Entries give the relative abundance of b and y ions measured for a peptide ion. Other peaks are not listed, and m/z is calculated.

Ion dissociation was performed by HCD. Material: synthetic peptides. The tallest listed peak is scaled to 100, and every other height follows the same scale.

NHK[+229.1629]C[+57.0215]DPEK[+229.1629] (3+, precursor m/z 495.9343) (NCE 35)
252.109 26 b(2)
301.689 10 y(3)²⁺
305.187 22 b(3)²⁺
359.203 2 y(4)²⁺
376.276 37 y(1)
385.202 7 b(4)²⁺
442.716 25 b(5)²⁺
505.318 13 y(2)
602.371 100 y(3)
617.847 22 y(6)²⁺
717.398 7 y(4)
877.429 9 y(5)
884.425 4 b(5)

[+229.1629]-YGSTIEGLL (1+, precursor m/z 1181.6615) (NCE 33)
393.234 42 b(1)
450.255 24 b(2)
537.287 35 b(3)
638.335 97 b(4)
751.419 68 b(5)
880.461 100 b(6)
937.483 81 b(7)
1050.567 51 b(8)

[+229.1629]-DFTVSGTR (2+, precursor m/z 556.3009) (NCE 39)
175.119 100 y(1)
260.148 3 y(5)²⁺
276.167 6 y(2)
333.188 10 y(3)
345.197 77 b(1)
420.220 16 y(4)
492.266 36 b(2)
519.289 14 y(5)
593.313 88 b(3)
620.336 18 y(6)
692.382 43 b(4)
767.405 69 y(7)
779.414 24 b(5)
836.435 20 b(6)
937.483 14 b(7)

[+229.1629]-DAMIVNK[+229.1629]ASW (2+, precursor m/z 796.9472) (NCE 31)
345.197 58 b(1)
416.234 36 b(2)
547.275 63 b(3)
615.868 51 b(7)²⁺
651.386 62 b(8)²⁺
660.359 74 b(4)
694.902 100 b(9)²⁺
720.424 22 y(4)
759.427 48 b(5)
834.467 50 y(5)
873.470 20 b(6)
933.536 55 y(6)
1046.620 33 y(7)
1177.660 18 y(8)
1248.697 34 y(9)

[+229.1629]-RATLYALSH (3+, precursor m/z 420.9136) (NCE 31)
156.077 100 y(1)
193.639 3 b(1)²⁺
243.109 25 y(2)
336.224 4 b(4)²⁺
356.193 4 y(3)
417.755 40 b(5)²⁺
427.230 5 y(4)
453.274 94 b(6)²⁺
509.816 58 b(7)²⁺
553.332 46 b(8)²⁺
590.293 4 y(5)
671.440 4 b(4)
834.503 9 b(5)
905.541 29 b(6)
1018.625 3 b(7)

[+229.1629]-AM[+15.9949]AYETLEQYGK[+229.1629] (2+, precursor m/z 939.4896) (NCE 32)
301.207 86 b(1)
376.276 57 y(1)
433.297 100 y(2)
448.243 29 b(2)
519.280 29 b(3)
596.361 86 y(3)
682.343 29 b(4)
724.419 71 y(4)
811.386 29 b(5)
853.462 57 y(5)
912.433 29 b(6)
966.546 43 y(6)
1067.593 57 y(7)
1154.560 14 b(8)
1196.636 43 y(8)
1359.699 29 y(9)
1430.736 29 y(10)